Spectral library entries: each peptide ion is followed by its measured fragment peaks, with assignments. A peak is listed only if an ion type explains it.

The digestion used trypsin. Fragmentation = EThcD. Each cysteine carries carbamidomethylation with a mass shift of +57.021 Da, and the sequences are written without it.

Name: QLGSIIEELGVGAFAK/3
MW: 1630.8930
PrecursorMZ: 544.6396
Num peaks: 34
147.11 89 y1+
202.13 277 z2+
214.12 42 int. GVG
299.17 77 b3+
381.73 44 y8++
403.23 53 c4+
420.24 341 z4+
436.25 176 y4+
477.26 112 z5+
510.77 47 y10++
538.64 76 precursor-H2O+++
538.96 97 precursor-NH3+++
576.33 58 z6+
592.34 147 y6+
612.37 45 b6+
629.40 95 c6+
649.37 999 y7+
746.43 132 z8+
758.44 198 c7+
870.45 318 b8+
875.47 197 z9+
887.48 150 c8+
1004.51 112 z10+
1040.56 76 b10+
1156.65 189 c11+
1213.68 621 c12+
1246.70 232 y12+
1284.72 55 c13+
1317.71 135 z13+
1318.72 138 z13+H+
1333.74 69 y13+
1431.78 190 c14+
1487.82 95 z15+
1502.82 329 c15+
Match probability: 0.99

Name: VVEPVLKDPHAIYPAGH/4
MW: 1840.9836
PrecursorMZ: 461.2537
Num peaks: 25
171.15 170 a2+
199.14 159 b2+
372.21 50 b10+++
391.76 70 c7++
440.76 874 b8++
481.74 999 y9++
541.33 248 c5+
544.25 57 y5+
548.62 240 y15+++
566.33 504 c10++
581.64 149 y16+++
641.32 64 z6+
651.84 241 z12++
654.42 223 c6+
659.85 61 y12++
701.37 267 z13++
712.35 253 z7+
782.51 132 c7+
788.45 148 c14++
814.42 212 z15++
814.92 307 z15++ isotope
823.96 106 c15++
852.48 94 c16++
880.51 51 b8+
1062.49 56 z10+H+
Match probability: 0.99

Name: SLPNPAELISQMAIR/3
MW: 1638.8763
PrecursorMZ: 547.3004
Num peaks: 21
173.13 176 a2+
175.12 116 y1+
201.12 433 b2+
353.19 146 y6++
359.24 141 y3+
480.59 363 y13+++
490.28 161 y4+
618.34 134 y5+
705.37 357 y6+
720.39 999 y13++
726.38 184 c7+
768.92 254 z14++
915.52 176 z8+
931.54 119 y8+
1039.57 125 c10+
1044.56 132 z9+
1167.63 413 c11+
1298.67 122 c12+
1326.69 121 z12+
1482.79 495 c14+
1483.80 505 c14+ isotope
Match probability: 0.99

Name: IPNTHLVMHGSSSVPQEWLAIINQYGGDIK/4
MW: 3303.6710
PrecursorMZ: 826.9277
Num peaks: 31
489.27 480 y5+
559.30 303 c10++
636.31 520 z6+
646.33 308 c12++
652.33 330 y6+
689.85 293 c13++
729.03 281 b20+++
764.37 430 z7+
766.73 587 b21+++
804.42 522 b22+++
804.76 999 b22+++ isotope
822.67 654 precursor-NH3++++
822.92 822 precursor-NH3++++ isotope
823.17 762 precursor-NH3++++ 2nd isotope
851.94 347 c16++
885.13 302 b24+++
894.43 869 y8+
923.51 430 c8+
939.48 270 b25+++
939.81 620 b25+++ isotope
1053.53 535 b29+++
1059.20 281 c29+++
1059.54 753 y19++
1082.56 284 b10-H2O+
1192.09 941 z22++
1335.69 601 c24++
1363.69 562 z25++
1417.22 268 c25++
1417.72 572 c25++ isotope
1445.73 270 c26++
1474.24 655 c27++
Match probability: 0.99

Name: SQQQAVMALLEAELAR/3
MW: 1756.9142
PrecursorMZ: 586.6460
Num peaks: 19
175.12 322 y1+
233.12 163 c2+
246.16 473 y2+
361.18 237 c3+
488.28 368 y4+
543.30 301 z5+
559.32 168 y5+
580.64 256 precursor-H2O+++
688.36 661 y6+
801.45 474 y7+
827.93 131 z15++
957.48 191 b9+
1216.63 280 c11+
1217.63 326 c11+ isotope
1287.67 609 c12+
1398.75 221 z13+
1399.75 239 z13+H+
1526.81 178 z14+
1600.83 999 c15+
Match probability: 0.99